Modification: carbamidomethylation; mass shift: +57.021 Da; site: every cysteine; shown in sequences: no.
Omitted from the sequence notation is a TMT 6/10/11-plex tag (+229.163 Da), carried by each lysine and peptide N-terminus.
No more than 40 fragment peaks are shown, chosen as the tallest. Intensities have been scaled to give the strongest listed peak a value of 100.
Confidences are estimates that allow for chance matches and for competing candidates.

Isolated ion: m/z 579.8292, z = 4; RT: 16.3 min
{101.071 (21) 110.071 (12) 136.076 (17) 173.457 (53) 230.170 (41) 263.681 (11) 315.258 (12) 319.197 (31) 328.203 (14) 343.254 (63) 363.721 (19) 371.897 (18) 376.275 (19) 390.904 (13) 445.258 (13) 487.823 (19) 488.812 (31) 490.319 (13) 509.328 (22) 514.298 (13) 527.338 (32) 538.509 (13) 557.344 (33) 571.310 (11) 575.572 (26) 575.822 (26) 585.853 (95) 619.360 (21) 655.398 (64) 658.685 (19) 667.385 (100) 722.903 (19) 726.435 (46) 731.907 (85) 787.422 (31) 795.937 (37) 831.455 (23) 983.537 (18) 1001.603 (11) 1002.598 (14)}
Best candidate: IPSQAQEYGHKENK [99%]
Mods: only the fixed ones | From protein: Semenogelin-2 (SEMG2, Q02383) | Taxon: Homo sapiens
Identified fragments:
immonium Q: 101.071
immonium H: 110.071
immonium Y: 136.076
cleaved tag: 230.170
a1: 315.258
b1: 343.254
y5+++: 371.897
y1: 376.275
y6+++: 390.904
y7+++: 445.258
y4++: 488.812
y2: 490.319
b3-H2O: 509.328
b3: 527.338
y5++: 557.344
precursor-NH3++++: 575.572
precursor-NH3++++ isotope: 575.822
y6++: 585.853
y3: 619.360
b4: 655.398
y13+++: 658.685
y7++: 667.385
y8-H2O++: 722.903
b5: 726.435
y8++: 731.907
y9-NH3++: 787.422
y9++: 795.937
y10++: 831.455
b7: 983.537

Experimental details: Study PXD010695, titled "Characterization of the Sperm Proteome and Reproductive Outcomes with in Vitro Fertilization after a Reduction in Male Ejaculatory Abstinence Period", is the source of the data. Sample source (organism): Homo sapiens. Sample details: material: sperm from semen; clinical group: normal. The digest was prepared with trypsin. Acquisition details: instrument Orbitrap Fusion, fragmentation HCD.